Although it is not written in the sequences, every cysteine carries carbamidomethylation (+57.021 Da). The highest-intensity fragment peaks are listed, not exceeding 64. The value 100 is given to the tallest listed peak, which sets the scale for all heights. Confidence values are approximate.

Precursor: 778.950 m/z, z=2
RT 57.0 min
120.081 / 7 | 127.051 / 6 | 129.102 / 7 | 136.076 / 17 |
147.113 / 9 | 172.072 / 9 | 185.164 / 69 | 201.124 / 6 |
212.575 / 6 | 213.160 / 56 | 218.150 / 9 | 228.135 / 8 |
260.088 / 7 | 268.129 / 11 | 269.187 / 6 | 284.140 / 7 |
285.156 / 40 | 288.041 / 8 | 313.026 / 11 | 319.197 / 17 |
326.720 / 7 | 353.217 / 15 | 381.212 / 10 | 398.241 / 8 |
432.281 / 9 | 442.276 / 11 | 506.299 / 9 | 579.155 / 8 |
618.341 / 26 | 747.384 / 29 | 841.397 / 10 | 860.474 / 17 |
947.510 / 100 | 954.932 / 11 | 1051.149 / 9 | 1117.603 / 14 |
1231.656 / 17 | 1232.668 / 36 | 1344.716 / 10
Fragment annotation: 129.10 is y1-H2O, 147.11 is y1, 172.07 is int NG, 185.16 is a2, 201.12 is y2-NH3, 213.16 is b2, 218.15 is y2, 228.14 is int LN, 285.16 is int LNG, 319.20 is y3, 398.24 is int LLNG, 432.28 is y4, 618.34 is y6, 747.38 is y7, 860.47 is y8, 947.51 is y9, 1117.60 is y11, 1231.66 is y12, 1344.72 is y13
Rank 1: VLLNGLSLEADITAK (99%)
PTMs: none; Bonds covered: 11 of 14; From protein: Protein-lysine N-methyltransferase EEF2KMT (EEF2KMT, Q96G04); Residues: 201-215; Observed mass: 1555.885 Da

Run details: The sample comes from Homo sapiens. The fragmentation method was HCD.